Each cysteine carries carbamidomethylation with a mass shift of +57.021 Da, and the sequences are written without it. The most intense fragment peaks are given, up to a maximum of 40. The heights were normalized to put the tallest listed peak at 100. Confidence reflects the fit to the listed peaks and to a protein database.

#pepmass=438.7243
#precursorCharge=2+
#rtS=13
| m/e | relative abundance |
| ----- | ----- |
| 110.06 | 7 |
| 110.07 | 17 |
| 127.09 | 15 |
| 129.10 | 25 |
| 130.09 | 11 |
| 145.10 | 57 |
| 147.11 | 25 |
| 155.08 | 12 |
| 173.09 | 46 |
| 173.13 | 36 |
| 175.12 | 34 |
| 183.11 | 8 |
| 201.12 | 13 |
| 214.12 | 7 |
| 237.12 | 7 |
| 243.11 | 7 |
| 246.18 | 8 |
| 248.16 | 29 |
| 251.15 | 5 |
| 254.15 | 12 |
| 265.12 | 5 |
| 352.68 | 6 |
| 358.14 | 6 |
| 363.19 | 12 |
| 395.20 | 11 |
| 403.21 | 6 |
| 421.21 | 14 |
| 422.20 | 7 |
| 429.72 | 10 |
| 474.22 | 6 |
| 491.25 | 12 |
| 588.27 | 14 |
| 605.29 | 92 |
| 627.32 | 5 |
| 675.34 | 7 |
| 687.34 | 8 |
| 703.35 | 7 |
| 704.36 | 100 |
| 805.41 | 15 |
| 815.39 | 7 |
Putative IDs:
1) ATVNQDTK, 0.99
Theoretical neutral mass: 875.4349 Da; Error: -0.9 ppm; Explained intensity: 79%; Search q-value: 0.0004; Measured neutral mass: 875.434 Da; Order taken from the database: none
Annotated peaks:
y1-H2O 129.10
y1-NH3 130.09
a2 145.10
y1 147.11
b2-H2O 155.08
b2 173.09
int TV-CO 173.13
int TV-H2O 183.11
int TV 201.12
int VN 214.12
y4-H2O++ 237.12
int NQ 243.11
y2 248.16
b3-H2O 254.15
y6++ 352.68
int NQD 358.14
y3 363.19
y7++ 403.21
parent-H2O++ 429.72
y4-NH3 474.22
y4 491.25
y5-NH3 588.27
y5 605.29
y6-NH3 687.34
y6 704.36
y7 805.41

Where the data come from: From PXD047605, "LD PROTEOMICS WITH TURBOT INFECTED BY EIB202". Material from Scophthalmus maximus was analysed. Sample details: material: liver lipid droplets; time: 48 hours post-injection; treatment: PBS injection (control). Digest: trypsin. Spectra were recorded on Q Exactive HF using HCD fragmentation.